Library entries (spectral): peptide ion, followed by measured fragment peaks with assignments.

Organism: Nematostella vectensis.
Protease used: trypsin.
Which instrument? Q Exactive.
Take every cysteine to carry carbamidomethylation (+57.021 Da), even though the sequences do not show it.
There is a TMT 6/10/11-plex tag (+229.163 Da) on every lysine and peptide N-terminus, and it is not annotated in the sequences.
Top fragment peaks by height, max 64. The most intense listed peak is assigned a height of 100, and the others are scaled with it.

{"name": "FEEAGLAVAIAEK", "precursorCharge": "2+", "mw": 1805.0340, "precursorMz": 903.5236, "masses": [110.071,136.075,158.135,175.118,176.159,188.159,213.086,230.169,273.211,284.123,315.258,343.253,345.196,349.242,376.274,377.237,414.290,430.284,447.311,458.279,474.253,478.284,505.316,506.279,513.358,573.306,576.353,607.327,612.426,635.321,689.436,706.358,725.510,760.473,763.379,783.441,848.468,859.541,876.463,882.511,923.490,930.578,947.500,965.547,1043.662,1046.568,1100.683,1117.604,1171.722,1230.689,1232.695,1233.697,1300.763,1301.726,1334.804,1348.725,1355.720,1429.805,1430.770,1576.864,1630.882,1647.904,1659.969,1788.018], "heights": [8,7,4,10,18,9,9,100,4,3,4,8,24,13,49,22,4,6,6,6,5,8,24,27,7,41,40,10,11,34,20,21,5,31,33,6,12,16,35,4,4,20,46,3,5,32,14,28,12,13,16,36,7,7,6,4,5,6,5,5,5,19,11,12], "ann": ["","","","","","","","whole tag","","","","","","a1","y1","b1","","","","","","a2","y2","b2","","","y3","a3","","b3","y4","b4","","y5","b5","","a6","y6","b6","","","y7","b7","","y8","b8","y9","b9","y10","b10","","","y11","b11","","","","y12","b12","","","","",""]}
How sure: 0.99

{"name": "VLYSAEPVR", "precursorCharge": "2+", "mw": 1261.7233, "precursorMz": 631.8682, "masses": [102.055,110.071,112.087,115.086,116.070,120.080,136.075,141.102,158.092,158.135,169.096,169.133,175.118,176.159,188.159,195.112,197.128,230.169,248.180,257.160,266.149,268.164,286.102,301.242,329.237,346.181,353.229,354.212,365.217,371.239,376.274,442.321,449.707,473.326,605.384,612.307,650.312,658.349,673.437,674.406,692.415,702.452,735.457,745.442,763.452,790.354,821.412,831.494,864.499,876.392,892.494,897.402,898.406,934.496,989.549,989.578,1033.566,1068.511,1087.578,1088.611,1104.602,1105.599,1165.563,1175.657], "heights": [11,16,10,5,6,4,8,9,13,5,49,16,83,15,12,9,13,90,5,7,23,15,7,32,41,5,5,32,17,55,10,26,5,17,15,91,10,8,17,6,20,17,5,6,26,12,19,12,12,5,56,12,25,36,6,8,11,6,6,6,27,100,8,6], "ann": ["E immonium","","R-NH3 immonium","","","","Y immonium","","y1-NH3","","","","y1","","","","","whole tag","","y2-NH3","","","","a1","b1","","y3-H2O","y3-NH3","","y3","","b2","","","b3","","","y6","","b4-H2O","b4","","a5","b5-H2O","b5","","y7","","a6","","b6","","","y8","b7","","","","","b8","","","",""]}
How sure: 0.99

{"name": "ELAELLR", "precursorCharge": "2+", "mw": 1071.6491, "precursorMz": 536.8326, "masses": [102.055,110.071,112.087,115.086,116.071,120.081,136.075,142.122,156.076,156.113,158.092,175.118,176.159,187.143,199.180,201.086,215.138,223.155,227.175,230.169,243.133,248.179,251.149,255.144,271.175,288.203,300.061,314.170,331.217,359.212,376.275,384.259,401.286,427.254,438.264,444.300,470.294,472.295,515.247,515.818,527.828,530.327,543.332,560.396,601.363,628.329,644.379,672.374,688.425,689.439,714.448,744.439,757.463,785.457,802.520,803.466,843.492,870.541,879.487,897.502,898.535,914.527,915.524,939.576], "heights": [7,14,8,7,8,6,4,2,2,8,17,100,4,3,4,4,3,2,3,30,3,2,3,3,14,5,2,9,10,24,6,4,24,2,4,4,2,14,2,2,4,2,26,2,6,2,11,93,2,5,25,2,6,57,5,2,11,2,1,7,7,32,86,3], "ann": ["E immonium","","R-NH3 immonium","","","","","","","","y1-NH3","y1","","","LL-CO internal","AE internal","EL-CO internal","","LL internal","whole tag","EL internal","","","","y2-NH3","y2","","LAE internal","a1","b1","","y3-NH3","y3","LAEL internal","","a2","","b2","","","parent-H2O^2","y4","b3","","y5","","a4","b4","","","y6","","a5","b5","","","","a6","","","b6","","",""]}
How sure: 0.99

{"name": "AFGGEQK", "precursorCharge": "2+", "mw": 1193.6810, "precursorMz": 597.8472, "masses": [100.103,110.071,120.081,133.042,136.075,156.117,158.135,175.118,176.159,188.159,219.146,229.166,230.169,248.180,252.108,272.170,273.211,301.206,313.243,318.159,376.274,420.280,433.295,448.274,473.326,487.307,504.333,505.295,546.378,559.431,562.317,565.844,570.380,590.290,601.258,618.286,633.375,647.426,663.362,687.306,690.396,691.358,737.357,747.417,748.472,750.317,761.467,778.314,791.420,808.392,819.417,837.425,880.430,892.401,894.485,965.521,1019.537,1036.557,1037.555,1078.616,1088.604,1105.613,1148.678,1176.674], "heights": [2,31,2,3,2,2,4,6,12,9,2,2,83,7,2,2,15,26,2,3,19,6,9,11,3,2,12,4,3,2,4,6,2,3,2,5,3,4,4,4,6,9,4,16,2,2,3,6,2,2,8,8,3,2,22,14,8,20,100,3,1,2,1,3], "ann": ["","","F immonium","","","","","","","","","","whole tag","","","","a1","b1","","","y1","a2","","b2","","y2-NH3","y2","b3","","","b4","","","","","","y3","","a5","","y4","b5","","y5","","","","","a6","","b6","","","","y6","","","","","","","","",""]}
How sure: 0.99